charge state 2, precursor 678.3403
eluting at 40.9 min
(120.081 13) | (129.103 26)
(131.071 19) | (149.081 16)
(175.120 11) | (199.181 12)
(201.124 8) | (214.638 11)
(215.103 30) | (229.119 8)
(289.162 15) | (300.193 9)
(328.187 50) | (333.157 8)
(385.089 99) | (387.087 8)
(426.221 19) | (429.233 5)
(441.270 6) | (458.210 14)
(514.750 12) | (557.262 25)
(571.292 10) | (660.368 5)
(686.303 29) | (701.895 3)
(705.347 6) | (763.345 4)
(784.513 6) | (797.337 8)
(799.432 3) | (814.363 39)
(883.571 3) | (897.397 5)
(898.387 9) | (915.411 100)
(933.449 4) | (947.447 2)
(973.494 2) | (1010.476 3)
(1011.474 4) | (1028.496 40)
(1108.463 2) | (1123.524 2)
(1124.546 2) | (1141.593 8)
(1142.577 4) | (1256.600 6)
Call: VDILTQEMHNR
Confidence: secure
Formula: C56H94N18O19S
Calculated monoisotopic mass: 1354.6663 Da
Error: -0.2 ppm
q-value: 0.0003
Protein match: RNA helicase (PF3D7_1468700, Q8IKF0)
Protein positions: 275-285
Protein's organism: Plasmodium falciparum
Residues the ladder does not order: none
Fragment ions:
ion	m/z
y1	175.120
DI-CO internal	201.124
b2	215.103
DI internal	229.119
y2	289.162
a3	300.193
b3	328.187
y3	426.221
b4	441.270
y7(2+)	458.210
y8(2+)	514.750
y4	557.262
y9(2+)	571.292
y5	686.303
y6-NH3	797.337
y6	814.363
y7-H2O	897.397
y7-NH3	898.387
y7	915.411
y8-H2O	1010.476
y8-NH3	1011.474
y8	1028.496
y9-NH3	1124.546
y9	1141.593
y10	1256.600

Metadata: Organism of origin: Plasmodium falciparum 3D7. The sample: strain: 3D7. Enzyme used for proteolysis: trypsin. Setup: Q Exactive HF-X, HCD.